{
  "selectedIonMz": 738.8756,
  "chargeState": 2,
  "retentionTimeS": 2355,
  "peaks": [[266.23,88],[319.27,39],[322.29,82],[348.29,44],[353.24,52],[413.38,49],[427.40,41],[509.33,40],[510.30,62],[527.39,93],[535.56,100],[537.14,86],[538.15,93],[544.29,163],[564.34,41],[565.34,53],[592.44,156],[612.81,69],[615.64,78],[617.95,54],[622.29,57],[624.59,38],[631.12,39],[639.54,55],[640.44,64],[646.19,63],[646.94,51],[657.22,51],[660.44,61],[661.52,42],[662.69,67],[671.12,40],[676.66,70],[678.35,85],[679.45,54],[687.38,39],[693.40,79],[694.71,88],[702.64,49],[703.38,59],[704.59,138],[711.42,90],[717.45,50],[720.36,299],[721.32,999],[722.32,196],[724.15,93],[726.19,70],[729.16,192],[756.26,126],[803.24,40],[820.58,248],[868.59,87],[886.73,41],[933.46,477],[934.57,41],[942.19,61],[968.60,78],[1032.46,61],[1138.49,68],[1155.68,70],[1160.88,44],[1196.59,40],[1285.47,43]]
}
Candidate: SDNQVLVEGNVFR
Posterior probability: 99%
Mods: none | Molecular formula: C63H101N19O22 | Calculated mass: 1475.7369 Da | Precursor mass error: -0.1 ppm | Matched intensity: 51% | Backbone bonds with an ion: 7 of 12 | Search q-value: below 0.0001
Explained peaks: 322.29: y2, 427.40: b4-H2O, 527.39: b5-NH3, 535.56: y4, 544.29: b5, 592.44: y5, 639.54: b6-H2O, 640.44: b6-NH3, 657.22: b6, 703.38: y6-H2O, 721.32: y6, 722.32: y6 isotope, 756.26: b7, 820.58: y7, 868.59: b8-NH3, 933.46: y8, 934.57: y8 isotope, 1138.49: b11-NH3, 1155.68: b11, 1160.88: y10

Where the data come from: The sample comes from Verticillium longisporum. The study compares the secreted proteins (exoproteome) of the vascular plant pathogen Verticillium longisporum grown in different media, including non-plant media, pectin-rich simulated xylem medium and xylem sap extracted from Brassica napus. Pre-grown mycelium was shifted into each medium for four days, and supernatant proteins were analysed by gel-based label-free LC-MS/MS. Conditions of this sample: strain: Vl43; material: culture supernatant (exoproteome); medium: simulated xylem medium; time: 4 days in test medium after 4 days pre-culture. Proteins were digested with trypsin. Spectra from LTQ Orbitrap Velos, fragmentation method CID. Fragment tolerance: 0.5 m/z.